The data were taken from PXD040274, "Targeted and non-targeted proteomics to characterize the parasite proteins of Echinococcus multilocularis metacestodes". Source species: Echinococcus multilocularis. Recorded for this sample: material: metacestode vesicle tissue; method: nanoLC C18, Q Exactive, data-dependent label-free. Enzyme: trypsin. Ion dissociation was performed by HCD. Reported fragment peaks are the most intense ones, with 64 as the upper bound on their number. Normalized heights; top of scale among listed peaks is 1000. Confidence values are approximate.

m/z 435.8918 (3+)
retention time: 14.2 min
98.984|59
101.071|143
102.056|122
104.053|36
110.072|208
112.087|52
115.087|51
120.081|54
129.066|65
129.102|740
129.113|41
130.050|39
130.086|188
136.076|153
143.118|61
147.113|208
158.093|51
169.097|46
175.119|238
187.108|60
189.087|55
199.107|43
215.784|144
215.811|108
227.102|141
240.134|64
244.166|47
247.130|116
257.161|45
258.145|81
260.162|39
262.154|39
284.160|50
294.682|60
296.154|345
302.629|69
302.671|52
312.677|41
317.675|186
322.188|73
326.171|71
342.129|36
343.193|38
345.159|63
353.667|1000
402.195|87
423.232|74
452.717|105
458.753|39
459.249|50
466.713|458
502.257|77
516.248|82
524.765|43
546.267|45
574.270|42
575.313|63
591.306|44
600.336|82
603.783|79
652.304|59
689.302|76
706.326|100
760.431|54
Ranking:
* VC[+57.0215]IDFAEPVQK | 90%
Elemental formula: C58H92N14O18S; Theoretical neutral mass: 1304.6435 Da; Precursor mass error: +7.7 ppm; Explained intensity: 25%; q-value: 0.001; Source protein: C2 domain containing protein 3 (EmuJ_000520200, A0A068Y0E4); Protein's organism: Echinococcus multilocularis
Fragment assignments:
129.102,y_1-H2O+
147.113,y_1+
130.086,y_1-NH3+
101.071,immonium Q
102.056,immonium E
706.326,b_6+
600.336,y_5+
258.145,y_2-NH3+
603.783,y_10++
120.081,immonium F
257.161,y_2-H2O+